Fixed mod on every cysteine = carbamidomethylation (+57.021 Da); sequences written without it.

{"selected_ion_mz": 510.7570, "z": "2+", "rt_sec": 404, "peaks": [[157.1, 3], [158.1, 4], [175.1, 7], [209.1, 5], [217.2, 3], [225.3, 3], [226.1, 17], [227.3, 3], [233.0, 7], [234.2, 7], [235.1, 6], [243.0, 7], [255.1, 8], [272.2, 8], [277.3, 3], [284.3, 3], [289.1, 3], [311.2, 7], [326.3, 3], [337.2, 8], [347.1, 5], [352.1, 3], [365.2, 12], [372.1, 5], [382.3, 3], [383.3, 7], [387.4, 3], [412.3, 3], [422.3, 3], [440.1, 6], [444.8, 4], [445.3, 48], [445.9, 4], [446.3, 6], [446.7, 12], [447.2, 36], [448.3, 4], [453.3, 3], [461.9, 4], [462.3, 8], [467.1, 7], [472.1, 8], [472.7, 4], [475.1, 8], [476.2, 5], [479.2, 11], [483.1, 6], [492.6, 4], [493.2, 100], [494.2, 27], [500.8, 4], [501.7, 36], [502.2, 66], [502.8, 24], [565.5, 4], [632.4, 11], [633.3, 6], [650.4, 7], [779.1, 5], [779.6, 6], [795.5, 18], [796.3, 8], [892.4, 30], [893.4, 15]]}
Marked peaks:
ion	m/z
y1	175.1
y6	632.4
y7	795.5
y8	892.4
b2	226.1
y1-18	157.1
b2-17	209.1
p-18^2+	502.2
y6 iso1	633.3
y7 iso1	796.3
y8 iso1	893.4
Ranking: {"KPYGEAAER": "95%"}
Modifications: none
Molecular formula: C44H69N13O15
Monoisotopic mass: 1019.5036 Da
Precursor error: -4.1 ppm
Matched intensity: 26%
Bonds covered: 4 of 8
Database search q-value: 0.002
Protein match: Solute carrier family 35 member B1 (AB1Y20_015239, A0AB34JX87)
Location: 33-41
Protein's organism: Prymnesium parvum
Observed mass: 1019.499 Da

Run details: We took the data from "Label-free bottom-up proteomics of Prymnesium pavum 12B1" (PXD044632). Sample from Prymnesium parvum. Sample details: strain: 12B1; material: lyophilized cell pellet; extract: tryptic peptides (urea/SDS lysate). Protease used: trypsin. Peptides were fragmented with CID and the spectra were recorded on Orbitrap Fusion. Fragment masses are of low resolution, good to about 0.5 m/z.